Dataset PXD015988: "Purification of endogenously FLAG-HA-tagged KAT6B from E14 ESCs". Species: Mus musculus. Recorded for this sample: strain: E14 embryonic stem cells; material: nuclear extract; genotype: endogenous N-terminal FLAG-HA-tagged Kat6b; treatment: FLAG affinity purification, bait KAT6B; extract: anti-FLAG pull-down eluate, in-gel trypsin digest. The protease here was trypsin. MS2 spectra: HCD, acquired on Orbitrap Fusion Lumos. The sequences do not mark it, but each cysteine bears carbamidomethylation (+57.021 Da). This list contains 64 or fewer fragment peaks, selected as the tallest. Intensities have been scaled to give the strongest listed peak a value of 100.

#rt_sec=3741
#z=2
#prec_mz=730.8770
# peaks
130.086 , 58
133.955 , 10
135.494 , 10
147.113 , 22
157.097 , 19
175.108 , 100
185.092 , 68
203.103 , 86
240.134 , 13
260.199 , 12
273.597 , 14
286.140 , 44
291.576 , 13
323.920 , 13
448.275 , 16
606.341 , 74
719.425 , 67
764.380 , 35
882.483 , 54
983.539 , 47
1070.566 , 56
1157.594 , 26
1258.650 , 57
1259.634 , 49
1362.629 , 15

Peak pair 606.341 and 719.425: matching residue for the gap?
gap=113.084; residue=leucine or isoleucine (L/I); residue mass=113.084

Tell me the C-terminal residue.
K = lysine.

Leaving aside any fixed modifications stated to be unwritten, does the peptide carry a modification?
Modifications to report: none.

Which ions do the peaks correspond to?
y1+ +K at 147.113 | y2+ +L at 260.199 | y4+ +ST at 448.275 | y6+ +SA at 606.341 | y7+ +I at 719.425 | y8+ +Y at 882.483 | y9+ +T at 983.539 | y10+ +S at 1070.566 | y11+ +S at 1157.594 | y12+ +T at 1258.650 | b2+ +TT at 203.103 | y1-NH3+ at 130.086 | b2-H2O+ at 185.092 | b3-H2O+ at 286.140 | a2+ at 175.108

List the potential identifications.
1) TTTSSTYISASTLK, probability 0.99

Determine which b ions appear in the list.
b2.

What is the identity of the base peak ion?
Assignment for m/z 175.108: a2+, i.e. the first 2 residues (TT), charge 1+, minus CO.

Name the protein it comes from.
Histone acetyltransferase KAT6B (Kat6b, Q8BRB7), residues 414 to 427.

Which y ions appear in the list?
y1, y2, y4, y6, y7, y8, y9, y10, y11 and y12.